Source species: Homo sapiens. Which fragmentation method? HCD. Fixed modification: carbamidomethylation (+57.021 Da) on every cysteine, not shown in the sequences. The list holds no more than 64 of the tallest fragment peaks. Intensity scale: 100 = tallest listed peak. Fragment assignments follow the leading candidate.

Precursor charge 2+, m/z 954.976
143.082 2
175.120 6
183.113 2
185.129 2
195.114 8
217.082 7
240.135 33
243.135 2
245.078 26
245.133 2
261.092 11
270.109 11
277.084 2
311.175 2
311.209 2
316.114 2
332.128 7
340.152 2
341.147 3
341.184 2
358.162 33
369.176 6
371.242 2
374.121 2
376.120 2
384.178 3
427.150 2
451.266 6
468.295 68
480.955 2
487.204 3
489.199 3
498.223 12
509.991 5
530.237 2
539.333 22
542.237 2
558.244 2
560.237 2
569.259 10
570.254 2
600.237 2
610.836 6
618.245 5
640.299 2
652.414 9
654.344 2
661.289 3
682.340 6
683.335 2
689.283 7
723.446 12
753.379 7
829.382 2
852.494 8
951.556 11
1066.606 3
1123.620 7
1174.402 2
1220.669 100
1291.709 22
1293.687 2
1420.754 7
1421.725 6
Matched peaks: y1 +R = 175.120, y3 +PV = 371.242, y4 +P = 468.295, y5 +A = 539.333, y6 +L = 652.414, y7 +A = 723.446, y8 +E = 852.494, y9 +V = 951.556, y10 +D = 1066.606, y11 +G = 1123.620, y12 +P = 1220.669, y12++ = 610.836, y13 +A = 1291.709, y14 +E = 1420.754, b2 +DE = 245.078, b3 +L = 358.162, b4 +M = 489.199, b5 +E = 618.245, b6 +A = 689.283, y4-NH3 = 451.266, b3-H2O = 340.152, b5-H2O = 600.237, a2 = 217.082, a6 = 661.289, int. AL = 185.129, int. PP = 195.114, int. EL = 243.135, int. LM = 245.133, int. ME = 261.092, int. PGD = 270.109, int. MEA = 332.128, int. APGD = 341.147, int. PGDV = 369.176, int. PGDVE = 498.223, int. PGDVEA = 569.259
What it could be:
  DELMEAPGDVEALAPPVR [99%]
Theoretical neutral mass: 1907.9299 Da | Intensity explained: 81% | Protein's organism: Homo sapiens | Order not shown by the fragments: D1-E2, P16-V17